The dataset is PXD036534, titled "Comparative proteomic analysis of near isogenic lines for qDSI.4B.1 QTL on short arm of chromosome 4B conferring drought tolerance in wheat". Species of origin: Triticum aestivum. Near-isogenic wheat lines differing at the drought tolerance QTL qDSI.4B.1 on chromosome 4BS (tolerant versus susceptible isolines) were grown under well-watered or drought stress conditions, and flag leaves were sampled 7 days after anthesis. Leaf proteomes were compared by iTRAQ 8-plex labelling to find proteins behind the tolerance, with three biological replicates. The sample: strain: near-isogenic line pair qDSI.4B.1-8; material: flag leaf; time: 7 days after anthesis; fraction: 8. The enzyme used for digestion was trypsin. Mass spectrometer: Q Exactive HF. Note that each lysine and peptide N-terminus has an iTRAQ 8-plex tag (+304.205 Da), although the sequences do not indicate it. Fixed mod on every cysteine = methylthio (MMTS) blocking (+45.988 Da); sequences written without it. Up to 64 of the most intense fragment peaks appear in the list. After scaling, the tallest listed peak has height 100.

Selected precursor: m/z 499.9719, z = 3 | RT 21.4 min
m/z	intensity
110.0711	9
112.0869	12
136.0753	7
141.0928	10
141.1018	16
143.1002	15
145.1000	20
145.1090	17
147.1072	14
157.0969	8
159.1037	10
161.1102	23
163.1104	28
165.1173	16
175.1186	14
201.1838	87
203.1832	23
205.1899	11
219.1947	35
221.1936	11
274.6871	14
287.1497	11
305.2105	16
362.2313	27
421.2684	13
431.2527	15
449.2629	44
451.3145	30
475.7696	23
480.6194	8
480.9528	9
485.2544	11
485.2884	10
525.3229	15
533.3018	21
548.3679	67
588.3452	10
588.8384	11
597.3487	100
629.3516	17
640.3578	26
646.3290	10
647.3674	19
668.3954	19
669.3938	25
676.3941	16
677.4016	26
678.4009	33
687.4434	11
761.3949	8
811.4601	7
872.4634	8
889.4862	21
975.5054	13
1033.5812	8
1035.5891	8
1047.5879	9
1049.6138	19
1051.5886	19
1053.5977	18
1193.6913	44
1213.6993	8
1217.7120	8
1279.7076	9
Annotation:
451.3145  y1 +K
548.3679  y2 +P
274.6871  y2++
525.3229  y6++
362.2313  b1 +G
449.2629  b2 +S
647.3674  b4 +PT
475.7696  b6++ +FR
1047.5879  b7 +P
687.4434  y3-NH3
431.2527  b2-H2O
629.3516  b4-H2O
421.2684  a2
112.0869  immonium R-NH3
305.2105  whole tag
Potential peptides:
1. GSPTFRPK, probability 0.98
Formula: C54[13C]14H112N18[15N]2O17
Calculated monoisotopic mass: 1496.8925 Da
Precursor mass error: +0.9 ppm
Explained intensity: 26%
Bonds covered: 5 of 7
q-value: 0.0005
Order taken from the database: P3-T4, F5-R6